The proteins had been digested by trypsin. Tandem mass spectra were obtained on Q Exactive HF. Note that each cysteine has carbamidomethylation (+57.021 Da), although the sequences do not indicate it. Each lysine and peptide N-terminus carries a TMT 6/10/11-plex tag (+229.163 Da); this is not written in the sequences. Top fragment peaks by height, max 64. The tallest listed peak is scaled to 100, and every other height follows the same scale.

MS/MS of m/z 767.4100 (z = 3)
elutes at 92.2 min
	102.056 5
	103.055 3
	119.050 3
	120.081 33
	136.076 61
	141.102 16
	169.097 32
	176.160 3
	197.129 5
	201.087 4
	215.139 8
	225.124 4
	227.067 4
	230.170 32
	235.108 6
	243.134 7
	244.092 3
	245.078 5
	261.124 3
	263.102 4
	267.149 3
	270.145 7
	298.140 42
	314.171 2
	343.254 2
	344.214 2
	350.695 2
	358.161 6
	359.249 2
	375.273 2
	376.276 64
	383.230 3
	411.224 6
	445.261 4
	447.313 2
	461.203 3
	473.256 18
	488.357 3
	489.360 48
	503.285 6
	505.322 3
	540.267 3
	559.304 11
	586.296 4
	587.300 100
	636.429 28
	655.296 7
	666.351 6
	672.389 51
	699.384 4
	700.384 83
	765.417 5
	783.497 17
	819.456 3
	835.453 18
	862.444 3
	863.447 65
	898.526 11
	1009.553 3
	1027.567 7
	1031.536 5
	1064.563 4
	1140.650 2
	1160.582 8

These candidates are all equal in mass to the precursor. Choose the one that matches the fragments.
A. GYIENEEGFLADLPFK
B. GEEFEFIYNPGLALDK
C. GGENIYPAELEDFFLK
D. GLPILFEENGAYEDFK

Pick C, GGENIYPAELEDFFLK. Matching the b and y ions to the spectrum gives 1 for A, 1 for B, 14 for C and 1 for D.

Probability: 0.90
Assigned peaks: 376.276 y1 +K, 489.360 y2 +L, 636.429 y3 +F, 783.497 y4 +F, 898.526 y5 +D, 1027.567 y6 +E, 1140.650 y7 +L, 344.214 b2 +GG, 473.256 b3 +E, 587.300 b4 +N, 700.384 b5 +I, 863.447 b6 +Y, 1031.536 b8 +PA, 1160.582 b9 +E, 359.249 y1-17, 1009.553 y6-18, 445.261 a3, 559.304 a4, 672.389 a5, 835.453 a6, 141.102 internal PA-28, 169.097 internal PA, 201.087 internal AE, 215.139 internal EL-28, 225.124 internal EL-18, 227.067 internal ED-18, 235.108 internal DF-28, 243.134 internal EL, 244.092 internal EN, 245.078 internal ED, 261.124 internal YP, 263.102 internal DF, 298.140 internal PAE, 314.171 internal AEL, 358.161 internal LED, 411.224 internal PAEL, 461.203 internal YPAE, 540.267 internal PAELE, 655.296 internal PAELED, 102.056 imm E, 120.081 imm F, 136.076 imm Y, 230.170 intact tag